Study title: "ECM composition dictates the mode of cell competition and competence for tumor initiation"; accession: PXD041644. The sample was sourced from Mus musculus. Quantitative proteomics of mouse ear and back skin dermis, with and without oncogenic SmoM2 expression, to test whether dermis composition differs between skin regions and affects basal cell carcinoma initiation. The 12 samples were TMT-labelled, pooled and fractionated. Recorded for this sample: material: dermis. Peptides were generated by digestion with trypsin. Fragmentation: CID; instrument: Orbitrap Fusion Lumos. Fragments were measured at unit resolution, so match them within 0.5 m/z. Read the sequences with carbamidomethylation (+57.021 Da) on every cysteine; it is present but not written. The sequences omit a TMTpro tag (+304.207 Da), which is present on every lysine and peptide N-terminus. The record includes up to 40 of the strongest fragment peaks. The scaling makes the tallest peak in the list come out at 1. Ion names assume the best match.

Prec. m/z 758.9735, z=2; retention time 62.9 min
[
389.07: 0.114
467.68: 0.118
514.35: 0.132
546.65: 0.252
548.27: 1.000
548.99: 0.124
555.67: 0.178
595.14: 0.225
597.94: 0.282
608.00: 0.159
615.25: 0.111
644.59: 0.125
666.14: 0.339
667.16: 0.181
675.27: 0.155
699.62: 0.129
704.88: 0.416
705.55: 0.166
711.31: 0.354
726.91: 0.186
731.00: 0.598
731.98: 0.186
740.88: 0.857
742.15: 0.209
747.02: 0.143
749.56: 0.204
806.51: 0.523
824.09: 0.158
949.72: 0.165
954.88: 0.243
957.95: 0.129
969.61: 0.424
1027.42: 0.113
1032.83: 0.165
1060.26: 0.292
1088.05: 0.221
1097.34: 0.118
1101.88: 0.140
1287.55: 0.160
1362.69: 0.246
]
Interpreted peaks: y2+ +PK at 548.27, y3+ +Y at 711.31, b5+ at 806.51, b6+ +Y at 969.61, b4-H2O+ at 675.27
Interpretation: GLFALYPK, 0.85
Modifications: only the fixed ones
Molecular formula: C62[13C]14H119N11[15N]4O16
Theoretical neutral mass: 1515.9310 Da
Precursor error: +0.9 ppm
Cleavages seen: 2 of 7
Protein: Serine/threonine-protein kinase TAO2 (Taok2, Q6ZQ29)
Taxon: Mus musculus
Order not fixed by the main ion series: G1-L5, P7-K8